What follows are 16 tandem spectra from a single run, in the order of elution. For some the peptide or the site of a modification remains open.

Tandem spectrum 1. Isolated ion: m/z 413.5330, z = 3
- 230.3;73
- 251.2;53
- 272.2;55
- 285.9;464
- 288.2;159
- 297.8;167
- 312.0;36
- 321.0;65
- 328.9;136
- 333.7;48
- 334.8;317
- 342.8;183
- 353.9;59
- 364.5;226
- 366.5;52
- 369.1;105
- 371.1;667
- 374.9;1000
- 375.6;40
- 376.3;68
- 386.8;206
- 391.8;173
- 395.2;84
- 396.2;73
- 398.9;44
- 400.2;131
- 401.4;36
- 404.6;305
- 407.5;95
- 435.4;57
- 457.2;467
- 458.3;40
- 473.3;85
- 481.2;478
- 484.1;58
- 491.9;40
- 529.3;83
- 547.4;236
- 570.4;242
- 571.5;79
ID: [TMT6plex]-S[Phospho]TFHGQPR
Chance of being right: 0.60
Other candidates: [TMT6plex]-ST[Phospho]FHGQPR (confidence 0.40)
Taxon: Homo sapiens
Fragment annotation (top candidate): 272.2 is y2 | 297.8 is y5++ | 342.8 is b4-H3PO4++ | 369.1 is a1 | 371.1 is y6++ or b5-H3PO4++ | 391.8 is b4++ | 400.2 is y3 or b2-H3PO4 | 435.4 is b6-H3PO4++ | 457.2 is y4 | 458.3 is y4 iso1 | 547.4 is b3-H3PO4

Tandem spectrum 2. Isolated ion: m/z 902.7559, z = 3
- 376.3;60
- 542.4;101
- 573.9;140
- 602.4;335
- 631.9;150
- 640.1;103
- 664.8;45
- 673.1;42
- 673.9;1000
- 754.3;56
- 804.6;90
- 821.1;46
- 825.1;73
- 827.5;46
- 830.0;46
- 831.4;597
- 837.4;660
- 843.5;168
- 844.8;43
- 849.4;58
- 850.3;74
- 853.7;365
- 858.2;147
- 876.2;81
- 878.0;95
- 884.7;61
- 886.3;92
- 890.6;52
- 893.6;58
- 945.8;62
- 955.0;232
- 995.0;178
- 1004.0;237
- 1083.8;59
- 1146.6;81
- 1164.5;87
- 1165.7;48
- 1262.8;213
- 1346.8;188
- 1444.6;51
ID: [TMT6plex]-GHTDTEGRPPS[Phospho]PPPTST[Phospho]PEK[TMT6plex]
Chance of being right: 0.75
Other candidates: [TMT6plex]-GHTDTEGRPPS[Phospho]PPPTS[Phospho]TPEK[TMT6plex] (confidence 0.10)
Taxon: Homo sapiens
Fragment annotation (top candidate): 376.3 is y1 | 542.4 is b8++ | 602.4 is y3 | 631.9 is y9++ | 640.1 is b4 | 673.9 is b11-H3PO4++ | 890.6 is y13++ | 1004.0 is b17-H3PO4++ | 1083.8 is b8 | 1164.5 is y9-H3PO4 | 1262.8 is y9 | 1346.8 is b11-H3PO4 | 1444.6 is b11

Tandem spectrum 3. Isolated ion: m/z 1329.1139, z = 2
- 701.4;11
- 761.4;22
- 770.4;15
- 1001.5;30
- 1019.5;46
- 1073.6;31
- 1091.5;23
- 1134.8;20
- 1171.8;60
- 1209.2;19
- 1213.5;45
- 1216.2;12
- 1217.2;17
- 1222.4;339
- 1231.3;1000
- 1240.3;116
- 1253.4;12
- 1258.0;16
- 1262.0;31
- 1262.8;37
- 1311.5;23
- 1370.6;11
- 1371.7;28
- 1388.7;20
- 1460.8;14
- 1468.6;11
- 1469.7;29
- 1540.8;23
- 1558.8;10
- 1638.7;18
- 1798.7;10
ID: [TMT6plex]-K[TMT6plex]NS[Phospho]STDQGS[Phospho]DEEGSLQK[TMT6plex]
Chance of being right: 0.65
Other candidates: [TMT6plex]-K[TMT6plex]NSS[Phospho]TDQGS[Phospho]DEEGSLQK[TMT6plex] (confidence 0.20)
Taxon: Homo sapiens
Fragment annotation (top candidate): 761.4 is y5 | 770.4 is b3-H3PO4 | 1001.5 is y7-H2O | 1019.5 is y7 | 1073.6 is b6-H3PO4 | 1171.8 is b6 | 1388.7 is y11-H3PO4 | 1469.7 is y11-NH3 | 1540.8 is b10-H3PO4 | 1638.7 is b10 | 1798.7 is b12-H3PO4

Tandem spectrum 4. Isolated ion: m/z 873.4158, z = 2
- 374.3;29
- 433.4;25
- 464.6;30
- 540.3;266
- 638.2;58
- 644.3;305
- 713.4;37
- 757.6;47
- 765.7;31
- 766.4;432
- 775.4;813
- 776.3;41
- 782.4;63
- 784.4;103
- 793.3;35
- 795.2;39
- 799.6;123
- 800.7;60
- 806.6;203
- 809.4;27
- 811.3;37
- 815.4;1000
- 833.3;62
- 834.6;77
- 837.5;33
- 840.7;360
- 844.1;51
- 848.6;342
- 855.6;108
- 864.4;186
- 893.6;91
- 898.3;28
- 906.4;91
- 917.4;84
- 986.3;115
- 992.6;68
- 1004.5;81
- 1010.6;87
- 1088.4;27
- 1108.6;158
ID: [TMT6plex]-SGPS[Phospho]PLSS[Phospho]PNGK[TMT6plex]
Chance of being right: 0.95
Modifications: a TMT 6/10/11-plex tag on the N-terminus, phosphorylation on S4, phosphorylation on S8 and a TMT 6/10/11-plex tag on K12; Taxon: Homo sapiens
Fragment annotation: 374.3 is b2 | 433.4 is y2 | 540.3 is b4-H3PO4 | 644.3 is y4 | 713.4 is y5-H3PO4 | 793.3 is y5-H2O | 811.3 is y5 | 837.5 is b7-H3PO4 | 848.6 is b6 | 864.4 is p-H2O++ | 898.3 is y6 | 917.4 is b7-H2O | 1004.5 is b8-H3PO4 | 1010.6 is y8-H3PO4 | 1108.6 is y8

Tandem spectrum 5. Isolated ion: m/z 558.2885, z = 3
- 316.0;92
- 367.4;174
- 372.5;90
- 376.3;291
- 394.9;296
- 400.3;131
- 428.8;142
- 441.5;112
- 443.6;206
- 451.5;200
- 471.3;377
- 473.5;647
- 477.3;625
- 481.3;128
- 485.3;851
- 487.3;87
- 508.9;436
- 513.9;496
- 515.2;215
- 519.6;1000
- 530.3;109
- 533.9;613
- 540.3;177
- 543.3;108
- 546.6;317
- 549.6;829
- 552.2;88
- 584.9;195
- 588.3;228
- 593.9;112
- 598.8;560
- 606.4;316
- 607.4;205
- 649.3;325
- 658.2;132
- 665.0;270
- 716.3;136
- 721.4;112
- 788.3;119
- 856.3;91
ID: [TMT6plex]-NVSQES[Phospho]LETK[TMT6plex]
Chance of being right: 0.95
Modifications: a TMT 6/10/11-plex tag on the N-terminus, phosphorylation on S6 and a TMT 6/10/11-plex tag on K10; Taxon: Homo sapiens
Fragment annotation: 376.3 is y1 | 428.8 is b6-H3PO4++ | 477.3 is y2 | 485.3 is b7-H3PO4++ | 530.3 is b3 | 588.3 is y3-H2O | 598.8 is b8++ | 606.4 is y3 | 649.3 is b9++

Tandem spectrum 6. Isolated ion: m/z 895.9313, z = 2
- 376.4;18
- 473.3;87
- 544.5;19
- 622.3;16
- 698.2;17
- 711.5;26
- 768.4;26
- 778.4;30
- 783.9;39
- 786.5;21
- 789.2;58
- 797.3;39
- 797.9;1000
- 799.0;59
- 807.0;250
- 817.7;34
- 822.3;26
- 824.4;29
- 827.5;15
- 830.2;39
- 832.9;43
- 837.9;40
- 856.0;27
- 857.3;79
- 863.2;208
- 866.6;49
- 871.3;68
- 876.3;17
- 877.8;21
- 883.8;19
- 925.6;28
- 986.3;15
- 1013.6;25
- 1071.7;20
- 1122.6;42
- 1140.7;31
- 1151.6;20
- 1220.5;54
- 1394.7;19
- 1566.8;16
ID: [TMT6plex]-S[Phospho]PQRFPES[Phospho]PK[TMT6plex]
Chance of being right: 0.90
Modifications: a TMT 6/10/11-plex tag on the N-terminus, phosphorylation on S1, phosphorylation on S8 and a TMT 6/10/11-plex tag on K10; Taxon: Homo sapiens
Fragment annotation: 376.4 is y1 | 473.3 is y2 | 768.4 is y5-H3PO4 | 778.4 is b4 | 827.5 is b5-H3PO4 | 866.6 is y5 | 925.6 is b5 | 1013.6 is y6 | 1071.7 is y7-H3PO4 | 1220.5 is b8-H3PO4

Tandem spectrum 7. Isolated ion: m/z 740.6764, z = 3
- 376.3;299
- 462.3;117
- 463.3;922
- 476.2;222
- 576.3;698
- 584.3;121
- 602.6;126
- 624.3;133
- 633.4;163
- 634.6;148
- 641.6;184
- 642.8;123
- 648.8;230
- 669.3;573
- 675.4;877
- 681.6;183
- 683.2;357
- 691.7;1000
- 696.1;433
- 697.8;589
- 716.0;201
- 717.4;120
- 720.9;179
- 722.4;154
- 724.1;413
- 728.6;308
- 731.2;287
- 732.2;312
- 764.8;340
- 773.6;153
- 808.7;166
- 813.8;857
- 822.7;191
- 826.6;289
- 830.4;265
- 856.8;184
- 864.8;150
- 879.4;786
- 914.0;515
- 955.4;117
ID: [TMT6plex]-RLSS[Phospho]S[Phospho]ESEESYLSK[TMT6plex]
Chance of being right: 0.25
Other candidates: [TMT6plex]-RLS[Phospho]SS[Phospho]ESEESYLSK[TMT6plex] (confidence 0.25); [TMT6plex]-RLS[Phospho]S[Phospho]SESEESYLSK[TMT6plex] (confidence 0.15); [TMT6plex]-RLSSS[Phospho]ES[Phospho]EESYLSK[TMT6plex] (confidence 0.10)
Fragment annotation (top candidate): 376.3 is y1 | 463.3 is y2 | 476.2 is b6-H3PO4++ | 576.3 is y3 | 584.3 is b8-H3PO4++ | 624.3 is b8-H2O++ | 633.4 is b8++ | 648.8 is b9-H3PO4++ | 697.8 is b9++ | 722.4 is y4-NH3 | 826.6 is y5 | 830.4 is b12-H3PO4++ | 879.4 is b12++ | 955.4 is y6

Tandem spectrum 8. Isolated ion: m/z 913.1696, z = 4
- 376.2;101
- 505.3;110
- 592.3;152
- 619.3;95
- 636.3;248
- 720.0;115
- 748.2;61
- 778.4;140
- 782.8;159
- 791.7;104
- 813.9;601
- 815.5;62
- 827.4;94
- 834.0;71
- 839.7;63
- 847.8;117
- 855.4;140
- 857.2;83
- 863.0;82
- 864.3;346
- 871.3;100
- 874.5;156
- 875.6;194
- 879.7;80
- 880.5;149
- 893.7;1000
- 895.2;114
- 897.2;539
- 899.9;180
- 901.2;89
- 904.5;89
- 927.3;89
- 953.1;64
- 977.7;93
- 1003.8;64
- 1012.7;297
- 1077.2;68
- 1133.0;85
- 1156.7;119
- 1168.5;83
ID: [TMT6plex]-LLDESESAAS[Phospho]SRAPS[Phospho]PPPTASNSSNSQSEK[TMT6plex]
Chance of being right: 0.10
Other candidates: [TMT6plex]-LLDES[Phospho]ESAASSRAPS[Phospho]PPPTASNSSNSQSEK[TMT6plex] (confidence 0.10); [TMT6plex]-LLDESES[Phospho]AASSRAPS[Phospho]PPPTASNSSNSQSEK[TMT6plex] (confidence 0.10); [TMT6plex]-LLDESESAASS[Phospho]RAPS[Phospho]PPPTASNSSNSQSEK[TMT6plex] (confidence 0.10)
Fragment annotation (top candidate): 376.2 is y1 | 505.3 is y2 | 592.3 is y3 | 778.4 is b12++ | 813.9 is b13++ | 880.5 is y15++ | 897.2 is b15-H3PO4++ | 904.5 is y6-NH3 | 1012.7 is y17++ | 1077.2 is y19-H3PO4++ | 1133.0 is b19-H2O++ | 1168.5 is b20-H2O++

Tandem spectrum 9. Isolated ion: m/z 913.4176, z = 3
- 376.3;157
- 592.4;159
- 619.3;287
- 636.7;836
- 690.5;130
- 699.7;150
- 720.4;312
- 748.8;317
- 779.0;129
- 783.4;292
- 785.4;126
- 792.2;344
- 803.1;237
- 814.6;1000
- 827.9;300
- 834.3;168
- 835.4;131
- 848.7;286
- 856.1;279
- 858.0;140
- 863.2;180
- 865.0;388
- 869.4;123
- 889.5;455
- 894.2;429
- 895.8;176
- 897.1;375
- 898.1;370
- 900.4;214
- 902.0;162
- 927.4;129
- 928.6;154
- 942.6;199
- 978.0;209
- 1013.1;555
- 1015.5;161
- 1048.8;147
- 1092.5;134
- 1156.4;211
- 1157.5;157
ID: [Acetyl]-AASAAAASAAAASAASGS[Phospho]PGPGEGSAGGEK[TMT6plex]
Chance of being right: 0.75
Other candidates: [Acetyl]-AASAAAASAAAASAAS[Phospho]GSPGPGEGSAGGEK[TMT6plex] (confidence 0.15); [Acetyl]-AASAAAASAAAAS[Phospho]AASGSPGPGEGSAGGEK[TMT6plex] (confidence 0.05)
Taxon: Homo sapiens
Fragment annotation (top candidate): 376.3 is y1 | 619.3 is y4 | 690.5 is y5 | 785.4 is b10 | 792.2 is y15++ | 827.9 is y16++ | 834.3 is y7 | 856.1 is b11 | 863.2 is y17++ | 927.4 is b12 | 928.6 is y20-H3PO4++ | 1013.1 is y21++ | 1048.8 is y22++ | 1092.5 is y23++ | 1156.4 is b15 | 1157.5 is b15 iso1

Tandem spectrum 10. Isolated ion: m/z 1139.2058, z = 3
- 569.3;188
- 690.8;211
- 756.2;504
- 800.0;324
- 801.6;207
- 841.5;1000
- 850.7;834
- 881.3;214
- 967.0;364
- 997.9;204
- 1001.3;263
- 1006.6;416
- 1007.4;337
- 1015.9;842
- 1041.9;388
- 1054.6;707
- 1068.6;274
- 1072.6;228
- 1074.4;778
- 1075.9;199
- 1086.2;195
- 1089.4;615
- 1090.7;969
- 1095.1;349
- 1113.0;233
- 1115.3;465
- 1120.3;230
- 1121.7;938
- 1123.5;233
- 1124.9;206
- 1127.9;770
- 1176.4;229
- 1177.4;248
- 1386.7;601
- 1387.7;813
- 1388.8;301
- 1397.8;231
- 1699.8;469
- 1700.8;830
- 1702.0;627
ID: [TMT6plex]-RNSVDTATSSSLST[Phospho]PSEPLSPTSSLGEERN
Chance of being right: 0.35
Other candidates: [TMT6plex]-RNSVDTATSSSLS[Phospho]TPSEPLSPTSSLGEERN (confidence 0.05); [TMT6plex]-RNSVDTATSSS[Phospho]LSTPSEPLSPTSSLGEERN (confidence 0.05)
Fragment annotation (top candidate): 569.3 is b3-H2O | 801.6 is b5 or y15++ | 850.7 is y16++ | 1006.6 is b17-H2O++ | 1015.9 is b17++ | 1074.4 is b8 | 1075.9 is y20-H2O++ or y20-NH3++ | 1089.4 is y10 | 1115.3 is b20-H3PO4++ | 1120.3 is b19++ | 1127.9 is y21++ | 1176.4 is y11 | 1386.7 is y13 | 1397.8 is b25-H2O++ | 1699.8 is y16

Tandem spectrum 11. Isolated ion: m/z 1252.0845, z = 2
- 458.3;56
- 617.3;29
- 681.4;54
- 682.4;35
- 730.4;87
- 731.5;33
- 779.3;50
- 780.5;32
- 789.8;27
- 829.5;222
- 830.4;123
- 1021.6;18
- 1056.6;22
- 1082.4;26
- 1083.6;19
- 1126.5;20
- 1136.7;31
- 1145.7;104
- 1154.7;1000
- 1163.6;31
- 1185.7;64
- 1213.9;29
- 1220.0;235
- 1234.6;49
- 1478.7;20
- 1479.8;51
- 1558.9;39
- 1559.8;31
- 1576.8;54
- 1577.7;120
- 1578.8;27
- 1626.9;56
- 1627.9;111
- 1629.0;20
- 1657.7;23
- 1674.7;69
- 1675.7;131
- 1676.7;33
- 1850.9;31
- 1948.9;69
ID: [TMT6plex]-GAASTLVPGVSETSAS[Phospho]PGS[Phospho]PSVR
Chance of being right: 0.40
Other candidates: [TMT6plex]-GAASTLVPGVS[Phospho]ETSASPGS[Phospho]PSVR (confidence 0.25); [TMT6plex]-GAASTLVPGVSETS[Phospho]ASPGS[Phospho]PSVR (confidence 0.10); [TMT6plex]-GAASTLVPGVSET[Phospho]SASPGS[Phospho]PSVR (confidence 0.05)
Taxon: Homo sapiens
Fragment annotation (top candidate): 458.3 is y4 | 617.3 is b5 | 681.4 is y7-H3PO4 | 730.4 is b6 | 731.5 is b6 iso1 | 779.3 is y7 | 789.8 is y15++ | 829.5 is b7 | 830.4 is b7 iso1 | 1479.8 is y15-H3PO4 | 1576.8 is y16-H3PO4 | 1577.7 is y15 | 1578.8 is y15 iso1 | 1626.9 is b16-H3PO4 | 1657.7 is y16-NH3 | 1674.7 is y16 | 1675.7 is y17-H3PO4 | 1676.7 is y17-H3PO4 iso1 | 1850.9 is a18

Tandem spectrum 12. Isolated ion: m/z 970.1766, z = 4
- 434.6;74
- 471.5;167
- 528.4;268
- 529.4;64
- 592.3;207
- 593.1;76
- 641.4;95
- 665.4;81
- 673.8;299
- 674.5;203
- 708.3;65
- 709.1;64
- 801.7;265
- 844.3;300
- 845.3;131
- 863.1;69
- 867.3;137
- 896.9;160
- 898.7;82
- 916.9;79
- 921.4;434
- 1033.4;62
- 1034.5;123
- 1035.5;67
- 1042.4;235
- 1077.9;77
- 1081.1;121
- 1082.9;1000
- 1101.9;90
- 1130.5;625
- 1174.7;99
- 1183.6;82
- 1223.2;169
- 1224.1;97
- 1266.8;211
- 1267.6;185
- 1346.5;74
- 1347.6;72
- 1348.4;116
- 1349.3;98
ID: [TMT6plex]-GAEQDNPNQYSWGENYAGSSGLMSAS[Phospho]PELGPAQR
Chance of being right: 0.85
Modifications: a TMT 6/10/11-plex tag on the N-terminus and phosphorylation on S26; Taxon: Homo sapiens
Fragment annotation: 434.6 is y8++ | 471.5 is b7++ or y4 | 528.4 is y5 | 529.4 is y5 iso1 | 592.3 is b9++ | 641.4 is y6 | 673.8 is b10++ | 844.3 is b6 | 845.3 is b6 iso1 | 863.1 is y17++ | 867.3 is y8 | 898.7 is y18++ | 1034.5 is y9 | 1035.5 is y9 iso1 | 1077.9 is b17++ | 1081.1 is y22-H3PO4++ | 1101.9 is y21++ | 1183.6 is b9 | 1223.2 is y23++ | 1266.8 is y24++ | 1346.5 is b10 | 1347.6 is b10 iso1 | 1348.4 is y25++

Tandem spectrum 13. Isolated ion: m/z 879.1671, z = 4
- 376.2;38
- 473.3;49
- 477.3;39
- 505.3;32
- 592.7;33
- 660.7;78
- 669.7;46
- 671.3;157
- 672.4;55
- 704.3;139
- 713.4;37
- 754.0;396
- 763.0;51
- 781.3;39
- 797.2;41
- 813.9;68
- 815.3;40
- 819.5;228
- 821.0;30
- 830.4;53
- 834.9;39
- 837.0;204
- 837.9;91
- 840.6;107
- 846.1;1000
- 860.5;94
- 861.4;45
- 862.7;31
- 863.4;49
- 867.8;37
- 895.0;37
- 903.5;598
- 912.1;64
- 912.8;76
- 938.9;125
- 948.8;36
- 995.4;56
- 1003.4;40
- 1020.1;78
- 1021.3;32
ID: [TMT6plex]-SLS[Phospho]PEDAESLSVLSVPSPDT[Phospho]ANQEPTPK[TMT6plex]
Chance of being right: 0.30
Other candidates: [TMT6plex]-SLS[Phospho]PEDAESLSVLSVPSPDTANQEPT[Phospho]PK[TMT6plex] (confidence 0.20); [TMT6plex]-SLS[Phospho]PEDAESLSVLSVPS[Phospho]PDTANQEPTPK[TMT6plex] (confidence 0.15)
Fragment annotation (top candidate): 376.2 is y1 | 473.3 is y2 | 671.3 is y4 | 672.4 is y4 iso1 | 754.0 is y11++ | 813.9 is b14-H3PO4++ | 819.5 is b13++ | 840.6 is b6-H3PO4 | 846.1 is y13++ | 903.5 is b15-H2O++ | 912.1 is b16-H3PO4++ | 938.9 is y15++

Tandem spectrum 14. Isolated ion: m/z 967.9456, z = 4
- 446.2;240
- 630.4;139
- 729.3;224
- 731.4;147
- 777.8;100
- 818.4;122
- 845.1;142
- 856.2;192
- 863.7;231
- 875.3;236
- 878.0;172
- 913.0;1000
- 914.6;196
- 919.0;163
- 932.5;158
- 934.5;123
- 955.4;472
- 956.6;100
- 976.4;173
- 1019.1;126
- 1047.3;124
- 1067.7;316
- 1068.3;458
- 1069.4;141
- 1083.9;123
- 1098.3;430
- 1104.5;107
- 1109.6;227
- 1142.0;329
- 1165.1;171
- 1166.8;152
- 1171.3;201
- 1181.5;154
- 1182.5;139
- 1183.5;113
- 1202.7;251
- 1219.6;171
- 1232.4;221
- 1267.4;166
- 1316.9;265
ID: [TMT6plex]-QSK[TMT6plex]S[Phospho]DS[Phospho]DDDDLPNVTLDSVNETGSTALSIAR
Chance of being right: 0.30
Other candidates: [TMT6plex]-QS[Phospho]K[TMT6plex]SDS[Phospho]DDDDLPNVTLDSVNETGSTALSIAR (confidence 0.30); [TMT6plex]-QS[Phospho]K[TMT6plex]S[Phospho]DSDDDDLPNVTLDSVNETGSTALSIAR (confidence 0.25)
Taxon: Homo sapiens
Fragment annotation (top candidate): 446.2 is y4 | 630.4 is y6 | 731.4 is y7 | 818.4 is y8 | 863.7 is b11-H3PO4++ | 875.3 is y9 | 913.0 is b11++ | 976.4 is y10 | 1019.1 is b14-H3PO4++ | 1068.3 is b14++ | 1109.6 is b15-H2O++ or y29-H3PO4+++ | 1171.3 is y30+++ | 1219.6 is y12 | 1232.4 is b17++

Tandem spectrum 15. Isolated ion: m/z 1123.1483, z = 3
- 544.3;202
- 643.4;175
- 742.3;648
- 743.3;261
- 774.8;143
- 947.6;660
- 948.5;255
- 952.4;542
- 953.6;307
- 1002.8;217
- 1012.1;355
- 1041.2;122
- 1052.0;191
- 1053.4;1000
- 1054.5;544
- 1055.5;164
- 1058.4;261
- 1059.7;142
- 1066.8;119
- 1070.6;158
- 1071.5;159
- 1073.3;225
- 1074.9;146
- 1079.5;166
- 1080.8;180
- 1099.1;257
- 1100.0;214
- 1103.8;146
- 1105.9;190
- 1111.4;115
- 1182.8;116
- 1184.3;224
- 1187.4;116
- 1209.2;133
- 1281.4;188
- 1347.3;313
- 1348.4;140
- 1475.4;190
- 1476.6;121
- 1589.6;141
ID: [TMT6plex]-EANPTPLTPGASSLSQLGAYLDS[Phospho]DDSNGS[Phospho]N
Chance of being right: 0.10
Other candidates: [TMT6plex]-EANPTPLTPGASSLSQLGAYLDSDDS[Phospho]NGS[Phospho]N (confidence 0.10); [TMT6plex]-EANPTPLTPGASSLSQLGAYLDS[Phospho]DDS[Phospho]NGSN (confidence 0.05)
Fragment annotation (top candidate): 544.3 is b3 | 742.3 is b5 | 743.3 is b5 iso1 | 947.6 is b17++ | 952.4 is b7 | 1052.0 is y9-H2O | 1053.4 is b8 | 1054.5 is b8 iso1

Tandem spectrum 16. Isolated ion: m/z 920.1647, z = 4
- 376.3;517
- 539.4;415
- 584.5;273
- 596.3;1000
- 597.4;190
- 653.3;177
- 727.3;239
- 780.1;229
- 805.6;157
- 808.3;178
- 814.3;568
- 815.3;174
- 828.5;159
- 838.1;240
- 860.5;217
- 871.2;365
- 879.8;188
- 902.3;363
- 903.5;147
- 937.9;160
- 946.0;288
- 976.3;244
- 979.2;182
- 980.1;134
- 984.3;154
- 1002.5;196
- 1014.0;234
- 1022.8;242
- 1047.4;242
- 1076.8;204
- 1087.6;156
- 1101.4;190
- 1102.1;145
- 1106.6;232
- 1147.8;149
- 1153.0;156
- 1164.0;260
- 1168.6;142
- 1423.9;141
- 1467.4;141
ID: [TMT6plex]-GSPLS[Phospho]PQSS[Phospho]IDSELSTSELEDDSISMGYK[TMT6plex]
Chance of being right: 0.20
Other candidates: [TMT6plex]-GSPLS[Phospho]PQS[Phospho]SIDSELSTSELEDDSISMGYK[TMT6plex] (confidence 0.15); [TMT6plex]-GSPLS[Phospho]PQSSIDS[Phospho]ELSTSELEDDSISMGYK[TMT6plex] (confidence 0.15); [TMT6plex]-GS[Phospho]PLSPQSS[Phospho]IDSELSTSELEDDSISMGYK[TMT6plex] (confidence 0.05)
Fragment annotation (top candidate): 376.3 is y1 | 539.4 is y2 | 584.5 is b4 | 596.3 is y3 | 597.4 is y3 iso1 | 653.3 is b5-H3PO4 | 727.3 is y4 | 808.3 is y12++ | 814.3 is y5 | 815.3 is y5 iso1 | 838.1 is b13++ | 902.3 is y14++ | 937.9 is b15++ | 946.0 is y15++ | 976.3 is b7 | 1002.5 is y16++ | 1047.4 is b18-H3PO4++ | 1087.6 is b18-H2O++ | 1153.0 is b19++ | 1423.9 is b24-H2O++

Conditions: Sampled organism(s): Homo sapiens. Nuclear/cytosolic fractionation; LysC/trypsin digestion, TMT labelling and pooling, Fe-NTA phosphopeptide enrichment, high-pH reversed-phase fractionation (6 fractions); nanoLC on Accucore150 C18, Orbitrap Fusion Lumos, SPS-MS3 TMT. Conditions of this sample: strain: HEK293T; material: cells; extract: phosphopeptide enrichment (Fe-NTA); fraction: 4. Cleaved with trypsin. The measurements used Orbitrap Fusion Lumos as the mass spectrometer and CID for fragmentation. Fragments were measured at unit resolution, so match them within 0.5 m/z.